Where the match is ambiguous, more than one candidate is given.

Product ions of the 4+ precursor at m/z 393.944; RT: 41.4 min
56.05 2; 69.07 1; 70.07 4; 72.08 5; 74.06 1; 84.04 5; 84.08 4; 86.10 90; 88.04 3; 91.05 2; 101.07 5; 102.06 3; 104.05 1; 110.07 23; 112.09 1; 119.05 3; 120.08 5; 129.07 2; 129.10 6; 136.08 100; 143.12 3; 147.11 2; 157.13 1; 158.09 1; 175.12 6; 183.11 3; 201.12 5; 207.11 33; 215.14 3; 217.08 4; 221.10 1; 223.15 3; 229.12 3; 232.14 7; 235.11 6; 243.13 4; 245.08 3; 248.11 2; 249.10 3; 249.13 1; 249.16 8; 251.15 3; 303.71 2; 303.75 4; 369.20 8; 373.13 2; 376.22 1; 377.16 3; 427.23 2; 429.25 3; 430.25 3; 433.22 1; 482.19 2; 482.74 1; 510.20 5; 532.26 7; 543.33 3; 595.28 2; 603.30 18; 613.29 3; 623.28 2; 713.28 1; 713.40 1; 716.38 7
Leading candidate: AYLDEQHIAYHGR
Match confidence: very high
Mods: none
Calculated monoisotopic mass: 1571.7481 Da
Share of listed intensity explained: 79%
Bond coverage: 9 of 12
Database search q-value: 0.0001
Taxon: Fructobacillus tropaeoli
Residues whose order the peaks leave open: A1-Y2, D4-Q6
Fragment ions: 175.12 [y1], 232.14 [y2], 369.20 [y3], 532.26 [y4], 603.30 [y5], 716.38 [y6], 427.23 [y7^2], 613.29 [y10^2], 235.11 [b2], 158.09 [y1-NH3], 482.74 [y8-NH3^2], 207.11 [a2], 201.12 [internal LD-CO], 217.08 [internal DE-CO], 223.15 [internal HI-CO], 229.12 [internal LD], 245.08 [internal DE], 251.15 [internal HI], 373.13 [internal DEQ], 510.20 [internal DEQH], 84.04 [immonium E-H2O], 86.10 [immonium L/I], 88.04 [immonium D], 101.07 [immonium Q], 102.06 [immonium E], 110.07 [immonium H], 112.09 [immonium R-NH3], 136.08 [immonium Y]

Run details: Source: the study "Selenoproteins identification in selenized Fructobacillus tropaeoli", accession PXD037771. The sample is from Fructobacillus tropaeoli. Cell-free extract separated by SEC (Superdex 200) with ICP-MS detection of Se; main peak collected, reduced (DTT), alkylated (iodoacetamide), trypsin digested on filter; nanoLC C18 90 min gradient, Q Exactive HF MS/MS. The sample: strain: CRL 2034; material: cell-free extract; medium: MRSf; time: 24 h growth; extract: size-exclusion chromatography selenium peak fraction, trypsin digest. Cleaved with trypsin. MS instrument: Q Exactive HF | fragmentation: HCD.